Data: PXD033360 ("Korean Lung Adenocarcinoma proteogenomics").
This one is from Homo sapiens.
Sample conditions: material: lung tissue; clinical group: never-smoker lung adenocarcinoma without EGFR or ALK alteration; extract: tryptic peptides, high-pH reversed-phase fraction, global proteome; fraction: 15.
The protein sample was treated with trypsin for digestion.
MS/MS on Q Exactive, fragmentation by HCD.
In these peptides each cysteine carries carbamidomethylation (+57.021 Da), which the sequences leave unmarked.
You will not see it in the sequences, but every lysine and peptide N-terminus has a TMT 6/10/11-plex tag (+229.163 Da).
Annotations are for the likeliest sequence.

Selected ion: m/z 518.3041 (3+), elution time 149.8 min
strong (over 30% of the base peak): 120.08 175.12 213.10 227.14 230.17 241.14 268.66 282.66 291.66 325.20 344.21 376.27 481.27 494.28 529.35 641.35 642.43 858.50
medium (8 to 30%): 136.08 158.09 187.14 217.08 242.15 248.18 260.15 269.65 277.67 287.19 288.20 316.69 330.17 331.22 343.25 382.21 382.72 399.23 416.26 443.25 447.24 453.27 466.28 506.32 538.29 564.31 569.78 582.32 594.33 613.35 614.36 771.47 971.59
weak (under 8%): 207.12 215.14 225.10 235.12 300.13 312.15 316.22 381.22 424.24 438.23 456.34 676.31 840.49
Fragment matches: 175.12: y1 +R; 288.20: y2 +L; 416.26: y3 +Q; 529.35: y4 +L; 642.43: y5 +L; 771.47: y6 +E; 858.50: y7 +S; 971.59: y8 +L; 344.21: b1 +N; 481.27: b2 +H; 241.14: b2²⁺; 582.32: b3 +T; 291.66: b3²⁺; 158.09: y1-NH3; 399.23: y3-NH3; 840.49: y7-H2O; 564.31: b3-H2O; 282.66: b3-H2O²⁺; 382.72: b5-H2O²⁺; 447.24: b6-H2O²⁺; 316.22: a1; 453.27: a2; 187.14: internal TL-CO; 215.14: internal TL; 217.08: internal SE; 242.15: internal LQ; 312.15: internal LSE-H2O; 330.17: internal LSE; 443.25: internal LSEL; 230.17: cleaved tag
Rank 1: NHTLSELLQLR
Match confidence: 99%
Modifications: only the fixed ones | Formula: C65[13C]4H118N19[15N]O20 | Calculated monoisotopic mass: 1551.8936 Da | Precursor error: -2.0 ppm | Explained intensity: 56% | Bond coverage: 10 of 10 | Protein match: E3 ubiquitin-protein ligase TRIM47 (TRIM47, Q96LD4) | Neutral mass: 1551.890 Da | Residues the ladder does not order: none